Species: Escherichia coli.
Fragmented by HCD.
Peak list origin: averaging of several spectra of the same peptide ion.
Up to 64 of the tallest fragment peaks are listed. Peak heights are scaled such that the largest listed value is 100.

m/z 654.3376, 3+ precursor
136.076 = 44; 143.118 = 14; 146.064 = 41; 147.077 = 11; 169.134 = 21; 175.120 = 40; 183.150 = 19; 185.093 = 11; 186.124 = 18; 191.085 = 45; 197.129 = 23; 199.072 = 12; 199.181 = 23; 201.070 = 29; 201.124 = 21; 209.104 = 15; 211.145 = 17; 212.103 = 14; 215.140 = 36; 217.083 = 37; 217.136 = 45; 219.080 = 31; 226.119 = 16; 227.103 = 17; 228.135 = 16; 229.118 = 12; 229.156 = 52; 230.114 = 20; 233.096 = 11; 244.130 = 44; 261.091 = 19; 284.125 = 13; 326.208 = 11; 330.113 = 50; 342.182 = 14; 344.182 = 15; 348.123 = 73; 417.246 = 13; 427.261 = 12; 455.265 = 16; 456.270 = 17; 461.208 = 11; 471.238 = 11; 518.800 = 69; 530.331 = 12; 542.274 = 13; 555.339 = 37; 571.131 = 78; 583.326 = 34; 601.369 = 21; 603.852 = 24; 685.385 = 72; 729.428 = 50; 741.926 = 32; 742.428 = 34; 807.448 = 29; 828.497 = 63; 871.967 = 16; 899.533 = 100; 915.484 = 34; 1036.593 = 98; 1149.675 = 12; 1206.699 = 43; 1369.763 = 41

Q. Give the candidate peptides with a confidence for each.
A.
- MSEMIYGIHAVQALLER - 99%

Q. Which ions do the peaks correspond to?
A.
136.076 immonium Y
175.120 y1
191.085 a2
199.072 internal SE-H2O
201.070 b2-H2O
209.104 internal HA
217.083 internal SE
219.080 b2
228.135 internal VQ
233.096 internal EM-CO
261.091 internal EM
330.113 b3-H2O
348.123 b3
417.246 y3
427.261 internal ALLE
461.208 internal SEMI
471.238 internal YGIH
518.800 y9++
530.331 y4
601.369 y5
603.852 y11++
685.385 y12++
729.428 y6
741.926 y13++
742.428 y13++ isotope
807.448 y14++
828.497 y7
871.967 y15++
899.533 y8
915.484 y16++
1036.593 y9
1149.675 y10
1206.699 y11
1369.763 y12

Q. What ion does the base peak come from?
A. The signal at m/z 899.533 corresponds to y8, namely the last 8 residues (AVQALLER), charge 1+.

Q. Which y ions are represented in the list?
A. y1, y3, y4, y5, y6, y7, y8, y9, y10, y11, y12, y13, y14, y15 and y16.

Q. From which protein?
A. 23S rRNA (guanosine-2'-O-)-methyltransferase RlmB (rlmB, P63177), residues 1 to 17.

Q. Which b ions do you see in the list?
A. b2 and b3.